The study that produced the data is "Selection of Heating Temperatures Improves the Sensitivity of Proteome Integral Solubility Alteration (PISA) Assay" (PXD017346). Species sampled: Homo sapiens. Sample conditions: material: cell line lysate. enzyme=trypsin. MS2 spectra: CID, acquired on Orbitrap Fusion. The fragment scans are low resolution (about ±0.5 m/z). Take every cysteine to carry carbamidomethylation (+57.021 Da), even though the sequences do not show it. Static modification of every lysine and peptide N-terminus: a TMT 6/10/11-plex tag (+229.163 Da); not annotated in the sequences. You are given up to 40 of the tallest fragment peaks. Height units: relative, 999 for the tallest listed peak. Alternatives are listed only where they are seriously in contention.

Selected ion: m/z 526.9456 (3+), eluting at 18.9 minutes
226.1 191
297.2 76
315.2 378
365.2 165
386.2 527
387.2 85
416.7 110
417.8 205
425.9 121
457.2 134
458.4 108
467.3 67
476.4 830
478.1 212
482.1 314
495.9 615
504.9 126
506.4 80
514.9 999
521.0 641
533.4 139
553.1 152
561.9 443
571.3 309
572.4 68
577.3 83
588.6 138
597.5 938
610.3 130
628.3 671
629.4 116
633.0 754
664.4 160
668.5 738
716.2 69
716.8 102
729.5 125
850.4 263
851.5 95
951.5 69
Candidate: VFTSWTGGGAAAS(-h2o)R
Reliability: 90%
Modifications: dehydration on S13
Elemental formula: C68[13C]4H108N19[15N]O20
Explained intensity: 78%
Bonds covered: 10 of 13
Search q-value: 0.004
Peaks accounted for: [(315.2, "y3"), (386.2, "y4"), (457.2, "y5"), (571.3, "y7"), (628.3, "y8"), (365.2, "y9++"), (577.3, "b3"), (664.4, "b4"), (850.4, "b5"), (425.9, "b5++"), (951.5, "b6"), (504.9, "b7++"), (533.4, "b8++"), (561.9, "b9++"), (597.5, "b10++"), (633.0, "b11++"), (668.5, "b12++"), (226.1, "y2-H2O"), (297.2, "y3-H2O"), (610.3, "y8-H2O"), (495.9, "b7-H2O++"), (588.6, "b10-H2O++"), (476.4, "b2 or b6++"), (521.0, "precursor-H2O+++"), (387.2, "y4 iso1"), (572.4, "y7 iso1"), (629.4, "y8 iso1"), (851.5, "b5 iso1")]